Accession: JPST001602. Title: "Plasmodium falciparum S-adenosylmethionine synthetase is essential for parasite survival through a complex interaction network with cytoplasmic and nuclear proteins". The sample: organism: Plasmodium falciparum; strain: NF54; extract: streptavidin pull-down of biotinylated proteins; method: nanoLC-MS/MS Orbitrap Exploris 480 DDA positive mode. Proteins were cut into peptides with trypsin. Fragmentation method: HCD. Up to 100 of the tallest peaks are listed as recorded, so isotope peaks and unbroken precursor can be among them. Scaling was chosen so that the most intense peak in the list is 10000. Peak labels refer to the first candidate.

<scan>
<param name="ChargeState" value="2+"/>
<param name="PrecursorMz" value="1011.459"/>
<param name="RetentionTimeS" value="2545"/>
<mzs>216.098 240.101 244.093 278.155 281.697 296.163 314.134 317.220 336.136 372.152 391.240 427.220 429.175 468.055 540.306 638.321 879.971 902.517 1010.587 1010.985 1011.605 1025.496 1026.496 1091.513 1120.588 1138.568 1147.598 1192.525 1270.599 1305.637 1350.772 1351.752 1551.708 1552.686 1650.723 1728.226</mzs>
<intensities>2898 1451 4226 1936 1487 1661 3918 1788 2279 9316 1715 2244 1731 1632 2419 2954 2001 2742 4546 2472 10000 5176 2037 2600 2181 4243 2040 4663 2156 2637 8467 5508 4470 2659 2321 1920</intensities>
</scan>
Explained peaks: y2 +MK (278.155), y3 +L (391.240), y8 (1091.513), y9 +T (1192.525), y10 +L (1305.637), y12 +DM (1551.708), b2 +NE (244.093), b3 +Q (372.152), a2 (216.098)
Proposed sequence: NEQVDMLTNMEYYLMK (prob. 0.90)
Modifications: none
Chemical formula: C87H136N20O29S3
Intensity explained: 29%
Bond coverage: 8 of 15
Order taken from the database: N1-E2, D5-M6, N9-Y13, M15-K16